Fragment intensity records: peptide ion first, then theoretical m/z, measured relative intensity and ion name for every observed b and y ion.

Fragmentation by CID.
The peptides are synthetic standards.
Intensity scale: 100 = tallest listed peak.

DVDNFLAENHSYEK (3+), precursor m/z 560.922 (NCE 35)
215.10 10 b2
220.11 1 y3++
276.16 1 y2
330.13 2 b3
332.16 1 y5++
389.18 1 y6++
439.22 1 y3
444.17 1 b4
453.70 3 y7++
489.22 7 y8++
526.25 3 y4
545.76 16 y9++
578.26 1 b10++
591.24 2 b5
619.30 7 y10++
621.77 1 b11++
663.31 1 y5
676.32 7 y11++
703.30 1 b12++
704.33 1 b6
733.83 100 y12++
767.83 1 b13++
775.36 1 b7
777.35 1 y6
783.37 1 y13++
904.40 1 b8
906.40 1 y7
977.43 1 y8
1018.45 1 b9
1090.52 1 y9

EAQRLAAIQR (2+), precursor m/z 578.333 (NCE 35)
175.12 9 y1
201.09 1 b2
303.18 7 y2
329.15 1 b3
335.19 1 b6++
336.21 1 y6++
370.71 3 b7++
414.26 7 y7++
416.26 10 y3
427.25 1 b8++
478.29 5 y8++
485.25 8 b4
487.30 20 y4
513.81 100 y9++
558.34 29 y5
598.33 2 b5
669.37 11 b6
671.42 30 y6
740.40 17 b7
827.52 2 y7
853.49 24 b8
955.58 1 y8
981.55 30 b9

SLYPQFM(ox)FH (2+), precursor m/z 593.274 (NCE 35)
201.12 7 b2
299.13 1 y4++
303.15 1 y2
363.16 1 y5++
364.19 24 b3
411.68 34 y6++
450.18 2 y3
461.24 1 b4
493.22 99 y7++
549.76 1 y8++
597.25 1 y4
725.31 2 y5
736.37 1 b6
822.36 100 y6
883.40 1 b7
985.42 11 y7
1030.47 1 b8

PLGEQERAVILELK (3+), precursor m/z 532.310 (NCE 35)
195.12 1 y3++
211.14 4 b2
260.20 10 y2
268.17 1 b3
308.21 1 y5++
389.24 1 y3
393.26 1 y7++
397.21 1 b4
405.71 1 b7++
441.23 2 b8++
471.31 2 y8++
490.76 5 b9++
502.32 1 y4
547.30 7 b10++
599.86 4 y10++
603.85 7 b11++
615.41 1 y5
654.31 3 b6
664.38 2 y11++
668.37 22 b12++
692.89 100 y12++
714.48 1 y6
724.91 1 b13++
749.44 36 y13++
785.51 1 y7
810.41 1 b7
881.45 1 b8
941.61 1 y8
980.52 2 b9
1093.60 1 b10
1206.68 1 b11
1335.73 1 b12

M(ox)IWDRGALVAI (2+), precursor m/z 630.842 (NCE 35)
203.14 9 y2
261.13 2 b2
302.21 4 y3
350.23 1 y7++
359.67 1 b5++
388.18 1 b6++
415.29 3 y4
423.70 1 b7++
447.21 1 b3
480.24 21 b8++
486.33 2 y5
500.78 4 y9++
529.78 100 b9++
543.35 2 y6
557.32 3 y10++
562.23 1 b4
565.29 99 b10++
699.45 1 y7
718.33 1 b5
775.36 1 b6
814.48 1 y8
846.39 7 b7
959.48 18 b8
1000.56 3 y9
1058.55 32 b9
1113.64 1 y10
1129.58 4 b10

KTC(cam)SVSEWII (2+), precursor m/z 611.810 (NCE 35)
230.15 1 b2
245.19 7 y2
288.64 1 b5++
332.16 1 b6++
390.18 4 b3
396.68 1 b7++
431.27 6 y3
477.21 4 b4
489.72 25 b8++
546.26 100 b9++
560.31 6 y4
576.28 20 b5
647.34 8 y5
663.31 2 b6
746.41 1 y6
792.36 9 b7
833.44 3 y7
978.43 33 b8
993.47 4 y8
1091.52 13 b9
1094.52 1 y9

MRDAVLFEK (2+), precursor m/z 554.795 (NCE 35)
276.16 14 y2
287.14 1 b5++
288.15 6 b2
318.19 1 y5++
343.69 1 b6++
403.18 23 b3
411.22 1 y7++
417.22 2 b7++
423.22 32 y3
474.21 5 b4
481.74 1 b8++
489.27 2 y8++
536.31 23 y4
573.28 33 b5
635.38 3 y5
686.37 83 b6
706.41 16 y6
821.44 19 y7
833.43 95 b7
962.48 100 b8
977.54 1 y8

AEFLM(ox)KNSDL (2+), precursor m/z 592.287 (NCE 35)
201.09 9 b2
247.13 6 y2
334.16 3 y3
348.16 14 b3
418.71 1 y7++
425.71 2 b7++
448.20 2 y4
461.24 9 b4
469.23 4 b8++
492.25 49 y8++
526.74 100 b9++
556.77 2 y9++
576.30 17 y5
608.27 11 b5
723.33 25 y6
736.37 4 b6
836.42 16 y7
850.41 8 b7
937.44 13 b8
983.49 17 y8
1052.47 10 b9
1112.53 1 y9

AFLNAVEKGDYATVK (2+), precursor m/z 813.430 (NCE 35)
246.18 6 y2
332.20 5 b3
347.23 13 y3
377.19 1 y7++
418.27 12 y4
437.25 1 b8++
441.24 3 y8++
446.24 12 b4
465.76 1 b9++
505.76 1 y9++
517.28 27 b5
523.27 4 b10++
555.30 5 y10++
581.33 87 y5
590.81 10 y11++
604.80 4 b11++
616.35 19 b6
640.32 7 b12++
647.84 48 y12++
690.84 5 b13++
696.36 18 y6
740.38 3 b14++
745.39 15 b7
753.38 93 y7
777.91 10 y14++
873.48 6 b8
881.47 77 y8
930.50 6 b9
1010.52 100 y9
1045.53 93 b10
1109.58 70 y10
1180.62 30 y11
1208.59 9 b11
1279.63 13 b12
1294.66 22 y12
1380.68 13 b13
1407.75 4 y13
1479.75 15 b14